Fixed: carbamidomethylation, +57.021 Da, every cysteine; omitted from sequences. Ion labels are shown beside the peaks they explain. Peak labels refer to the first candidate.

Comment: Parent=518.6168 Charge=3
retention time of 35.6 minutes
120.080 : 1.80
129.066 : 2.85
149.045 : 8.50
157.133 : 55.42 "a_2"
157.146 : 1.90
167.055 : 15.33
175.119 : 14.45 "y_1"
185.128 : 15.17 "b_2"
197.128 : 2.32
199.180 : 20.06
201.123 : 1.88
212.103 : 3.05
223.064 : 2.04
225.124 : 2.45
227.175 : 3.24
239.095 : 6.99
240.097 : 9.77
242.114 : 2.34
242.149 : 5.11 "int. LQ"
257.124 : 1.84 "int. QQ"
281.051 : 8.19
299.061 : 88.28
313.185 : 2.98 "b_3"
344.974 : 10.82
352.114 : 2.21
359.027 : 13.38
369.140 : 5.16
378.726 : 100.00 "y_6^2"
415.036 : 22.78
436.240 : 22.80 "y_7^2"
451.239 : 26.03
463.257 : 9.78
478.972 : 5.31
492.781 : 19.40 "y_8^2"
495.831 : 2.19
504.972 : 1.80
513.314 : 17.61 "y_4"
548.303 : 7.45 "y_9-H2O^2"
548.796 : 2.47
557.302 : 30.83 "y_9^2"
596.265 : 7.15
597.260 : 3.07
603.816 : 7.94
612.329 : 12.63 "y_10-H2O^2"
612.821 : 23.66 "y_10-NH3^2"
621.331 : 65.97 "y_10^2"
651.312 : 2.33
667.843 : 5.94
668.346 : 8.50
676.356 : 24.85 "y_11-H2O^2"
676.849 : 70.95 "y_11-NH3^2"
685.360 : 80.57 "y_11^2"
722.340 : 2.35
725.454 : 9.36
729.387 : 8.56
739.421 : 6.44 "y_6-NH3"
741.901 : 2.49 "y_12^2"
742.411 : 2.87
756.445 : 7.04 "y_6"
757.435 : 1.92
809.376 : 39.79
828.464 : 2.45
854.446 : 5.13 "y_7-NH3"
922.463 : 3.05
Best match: ALQQELDSRPQLR
Reliability: 0.99
Competing matches: n/a
Modified residues: none
Elemental formula: C65H112N22O22
Calculated mass: 1552.8322 Da
Mass error: -2.3 ppm
Bond coverage: 9 of 12
From protein: Isochorismatase domain-containing protein 2 (ISOC2, Q96AB3)
Observed mass: 1552.829 Da
Residues whose order the peaks leave open: S8-R9, P10-L12

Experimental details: Organism: Homo sapiens. Fragmentation was carried out by HCD.